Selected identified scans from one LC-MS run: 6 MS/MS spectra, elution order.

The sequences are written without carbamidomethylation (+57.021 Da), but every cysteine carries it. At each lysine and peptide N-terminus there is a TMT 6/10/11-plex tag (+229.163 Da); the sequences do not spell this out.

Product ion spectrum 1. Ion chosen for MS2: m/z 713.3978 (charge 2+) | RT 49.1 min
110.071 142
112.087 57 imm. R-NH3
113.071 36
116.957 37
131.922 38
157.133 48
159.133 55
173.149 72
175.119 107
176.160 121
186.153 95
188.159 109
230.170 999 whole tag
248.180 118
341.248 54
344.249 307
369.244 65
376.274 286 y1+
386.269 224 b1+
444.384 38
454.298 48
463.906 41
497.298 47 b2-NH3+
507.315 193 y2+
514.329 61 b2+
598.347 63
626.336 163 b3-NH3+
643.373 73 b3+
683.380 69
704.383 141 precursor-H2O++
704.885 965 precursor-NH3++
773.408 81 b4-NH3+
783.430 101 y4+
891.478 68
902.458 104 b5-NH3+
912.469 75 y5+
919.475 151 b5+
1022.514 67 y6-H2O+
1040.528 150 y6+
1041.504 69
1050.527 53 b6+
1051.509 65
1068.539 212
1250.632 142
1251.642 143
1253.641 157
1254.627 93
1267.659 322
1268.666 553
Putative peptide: RQEFEMK (99%)
Monoisotopic mass: 1424.7852 Da
Precursor error: -2.9 ppm
Bonds covered: 5 of 6
Organism: Bos taurus

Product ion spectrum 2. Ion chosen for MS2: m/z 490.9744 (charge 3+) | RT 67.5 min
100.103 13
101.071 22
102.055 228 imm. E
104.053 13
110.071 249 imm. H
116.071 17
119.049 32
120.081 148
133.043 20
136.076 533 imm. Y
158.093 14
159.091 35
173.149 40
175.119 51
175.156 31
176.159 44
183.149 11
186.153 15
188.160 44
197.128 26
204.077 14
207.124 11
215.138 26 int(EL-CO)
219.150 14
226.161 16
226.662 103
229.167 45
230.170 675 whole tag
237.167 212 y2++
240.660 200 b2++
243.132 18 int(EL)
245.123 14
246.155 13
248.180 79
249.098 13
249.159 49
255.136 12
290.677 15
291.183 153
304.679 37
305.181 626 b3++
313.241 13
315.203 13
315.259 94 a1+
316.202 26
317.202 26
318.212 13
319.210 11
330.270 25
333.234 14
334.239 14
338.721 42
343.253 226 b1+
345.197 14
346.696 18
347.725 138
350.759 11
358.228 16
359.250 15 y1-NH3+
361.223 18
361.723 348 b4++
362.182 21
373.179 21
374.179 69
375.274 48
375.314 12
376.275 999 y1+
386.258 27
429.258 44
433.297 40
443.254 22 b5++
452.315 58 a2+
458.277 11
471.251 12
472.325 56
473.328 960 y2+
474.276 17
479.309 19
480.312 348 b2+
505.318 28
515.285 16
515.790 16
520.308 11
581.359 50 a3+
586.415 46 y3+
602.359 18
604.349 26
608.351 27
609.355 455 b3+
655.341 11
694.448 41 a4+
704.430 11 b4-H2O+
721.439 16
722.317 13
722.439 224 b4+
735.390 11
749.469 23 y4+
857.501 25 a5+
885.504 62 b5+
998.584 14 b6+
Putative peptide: IHELYLPK (99%)
Monoisotopic mass: 1469.9012 Da
Precursor error: +0.1 ppm
Bonds covered: 7 of 7

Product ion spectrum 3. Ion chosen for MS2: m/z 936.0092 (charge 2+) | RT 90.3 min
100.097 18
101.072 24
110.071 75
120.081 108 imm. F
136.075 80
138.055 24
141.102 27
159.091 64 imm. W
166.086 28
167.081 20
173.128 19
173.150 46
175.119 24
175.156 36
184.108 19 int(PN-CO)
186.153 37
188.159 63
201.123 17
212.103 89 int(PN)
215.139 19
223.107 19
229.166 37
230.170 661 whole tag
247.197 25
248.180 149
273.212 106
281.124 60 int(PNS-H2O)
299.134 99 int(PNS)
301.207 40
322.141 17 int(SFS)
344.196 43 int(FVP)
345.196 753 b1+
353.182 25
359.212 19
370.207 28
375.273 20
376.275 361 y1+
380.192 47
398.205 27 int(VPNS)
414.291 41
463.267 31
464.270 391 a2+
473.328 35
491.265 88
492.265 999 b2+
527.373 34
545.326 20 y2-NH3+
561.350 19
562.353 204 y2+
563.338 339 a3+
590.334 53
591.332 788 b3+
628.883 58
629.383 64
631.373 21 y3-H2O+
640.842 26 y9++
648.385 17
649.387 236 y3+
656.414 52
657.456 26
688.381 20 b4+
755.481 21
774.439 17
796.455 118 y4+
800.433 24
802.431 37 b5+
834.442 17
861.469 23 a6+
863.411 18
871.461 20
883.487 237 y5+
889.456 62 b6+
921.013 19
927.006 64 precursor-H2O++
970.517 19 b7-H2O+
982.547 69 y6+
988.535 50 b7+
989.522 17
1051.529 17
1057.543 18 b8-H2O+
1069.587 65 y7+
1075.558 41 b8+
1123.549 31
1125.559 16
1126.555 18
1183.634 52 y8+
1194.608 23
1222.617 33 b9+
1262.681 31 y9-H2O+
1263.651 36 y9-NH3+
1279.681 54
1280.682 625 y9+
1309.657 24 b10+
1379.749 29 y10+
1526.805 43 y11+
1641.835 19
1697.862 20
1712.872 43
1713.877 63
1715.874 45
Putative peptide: DFVPNSVSFSWK (99%)
Monoisotopic mass: 1870.0031 Da
Precursor error: +0.4 ppm
Bonds covered: 11 of 11

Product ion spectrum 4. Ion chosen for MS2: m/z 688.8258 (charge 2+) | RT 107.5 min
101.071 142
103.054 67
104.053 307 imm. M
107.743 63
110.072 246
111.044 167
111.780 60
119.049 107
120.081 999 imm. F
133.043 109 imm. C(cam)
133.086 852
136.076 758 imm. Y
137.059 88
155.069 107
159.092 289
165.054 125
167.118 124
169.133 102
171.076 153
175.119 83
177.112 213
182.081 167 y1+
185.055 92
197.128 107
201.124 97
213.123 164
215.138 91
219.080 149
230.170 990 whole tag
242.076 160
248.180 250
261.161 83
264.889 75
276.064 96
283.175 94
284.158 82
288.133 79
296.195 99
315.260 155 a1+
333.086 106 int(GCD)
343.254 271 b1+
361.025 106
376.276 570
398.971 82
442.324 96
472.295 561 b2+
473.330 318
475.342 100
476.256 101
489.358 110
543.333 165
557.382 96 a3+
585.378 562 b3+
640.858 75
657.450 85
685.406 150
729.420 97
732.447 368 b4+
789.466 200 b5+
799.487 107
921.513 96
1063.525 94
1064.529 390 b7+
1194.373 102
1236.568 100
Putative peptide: LELFGCDMY (99%)
Monoisotopic mass: 1375.6355 Da
Precursor error: +1.1 ppm
Bonds covered: 7 of 8
Organism: Bos taurus

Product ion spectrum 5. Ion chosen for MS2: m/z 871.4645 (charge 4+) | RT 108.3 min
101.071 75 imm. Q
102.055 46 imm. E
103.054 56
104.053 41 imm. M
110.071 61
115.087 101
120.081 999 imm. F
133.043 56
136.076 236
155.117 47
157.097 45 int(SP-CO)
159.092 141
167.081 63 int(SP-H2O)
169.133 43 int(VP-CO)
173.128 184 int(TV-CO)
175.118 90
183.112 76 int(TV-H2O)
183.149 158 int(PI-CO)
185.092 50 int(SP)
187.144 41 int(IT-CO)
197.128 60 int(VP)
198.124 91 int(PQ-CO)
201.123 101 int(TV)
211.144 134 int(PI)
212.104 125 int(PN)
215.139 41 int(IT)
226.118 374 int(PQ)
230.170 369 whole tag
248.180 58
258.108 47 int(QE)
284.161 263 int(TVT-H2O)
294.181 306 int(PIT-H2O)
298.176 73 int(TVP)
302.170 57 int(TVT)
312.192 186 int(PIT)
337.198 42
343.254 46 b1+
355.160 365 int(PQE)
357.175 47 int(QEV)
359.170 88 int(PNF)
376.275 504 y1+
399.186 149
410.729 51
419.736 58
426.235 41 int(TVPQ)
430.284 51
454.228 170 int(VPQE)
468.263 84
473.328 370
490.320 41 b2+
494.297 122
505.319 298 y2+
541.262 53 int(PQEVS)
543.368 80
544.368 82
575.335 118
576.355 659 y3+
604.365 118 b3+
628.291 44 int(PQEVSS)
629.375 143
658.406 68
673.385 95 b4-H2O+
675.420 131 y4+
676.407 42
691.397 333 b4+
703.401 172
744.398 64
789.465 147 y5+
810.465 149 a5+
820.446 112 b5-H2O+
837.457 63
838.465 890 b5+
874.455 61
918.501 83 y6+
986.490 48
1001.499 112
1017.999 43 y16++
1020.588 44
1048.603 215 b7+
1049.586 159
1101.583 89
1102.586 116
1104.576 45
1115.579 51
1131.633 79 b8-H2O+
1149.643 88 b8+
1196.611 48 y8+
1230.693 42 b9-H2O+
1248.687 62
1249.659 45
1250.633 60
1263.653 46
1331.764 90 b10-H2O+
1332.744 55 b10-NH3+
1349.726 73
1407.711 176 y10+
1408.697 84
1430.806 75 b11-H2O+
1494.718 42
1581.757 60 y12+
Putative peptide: LFNSFPITVTVPQEVSSPNFMENVAEK (99%)
Monoisotopic mass: 3481.8209 Da
Precursor error: +2.3 ppm
Bonds covered: 17 of 26
Organism: Bos taurus

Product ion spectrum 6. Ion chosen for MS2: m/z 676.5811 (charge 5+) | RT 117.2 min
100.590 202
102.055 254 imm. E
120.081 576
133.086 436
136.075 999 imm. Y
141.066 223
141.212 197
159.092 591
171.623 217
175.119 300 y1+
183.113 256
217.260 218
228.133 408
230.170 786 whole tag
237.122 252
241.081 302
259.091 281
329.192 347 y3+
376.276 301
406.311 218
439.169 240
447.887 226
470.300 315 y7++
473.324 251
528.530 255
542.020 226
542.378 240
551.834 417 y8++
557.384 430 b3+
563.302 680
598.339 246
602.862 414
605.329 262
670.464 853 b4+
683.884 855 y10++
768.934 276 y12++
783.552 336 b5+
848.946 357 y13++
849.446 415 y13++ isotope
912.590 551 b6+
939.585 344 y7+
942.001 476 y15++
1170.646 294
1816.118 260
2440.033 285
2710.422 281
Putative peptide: IITILEEEVQVSVCGLYTYGKPVPGR (90%)
Monoisotopic mass: 3377.8674 Da
Precursor error: +0.5 ppm
Bonds covered: 12 of 25
Organism: Bos taurus

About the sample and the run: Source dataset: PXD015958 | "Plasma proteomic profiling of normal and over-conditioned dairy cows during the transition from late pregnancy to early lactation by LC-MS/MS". Organism(s): Bos taurus. The study asks how the plasma proteome of dairy cows changes during the transition from late pregnancy to early lactation, and whether it differs between over-conditioned (high body condition score) and normal cows. Plasma from 5 cows per group at days -49, +7 and +21 relative to calving was measured by TMT 10plex quantitative proteomics, with a pooled internal standard in each plex. Conditions of this sample: strain: Holstein; material: blood plasma. Protease for the digest: trypsin. Instrument = Q Exactive Plus.